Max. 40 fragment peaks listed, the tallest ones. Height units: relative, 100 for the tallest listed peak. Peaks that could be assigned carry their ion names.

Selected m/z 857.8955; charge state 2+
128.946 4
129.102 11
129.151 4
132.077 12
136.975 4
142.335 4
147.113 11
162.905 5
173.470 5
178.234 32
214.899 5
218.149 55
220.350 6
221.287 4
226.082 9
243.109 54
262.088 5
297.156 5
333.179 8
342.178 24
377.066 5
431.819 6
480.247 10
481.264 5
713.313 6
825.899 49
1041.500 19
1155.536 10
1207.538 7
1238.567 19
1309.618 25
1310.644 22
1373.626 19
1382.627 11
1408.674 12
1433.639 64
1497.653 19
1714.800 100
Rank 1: no reliable match
Measured neutral mass: 1713.776 Da

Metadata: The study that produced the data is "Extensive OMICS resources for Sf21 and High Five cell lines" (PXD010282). The study covers Spodoptera frugiperda and Trichoplusia ni. The sample: strain: High Five; material: cells; extract: tryptic peptides, high pH reversed-phase prefractionated; method: MaxQuant Andromeda peak list, HCD FTMS. The proteins had been digested by trypsin. Fragment m/z values are singly charged equivalents where a charge could be assigned, and as recorded otherwise.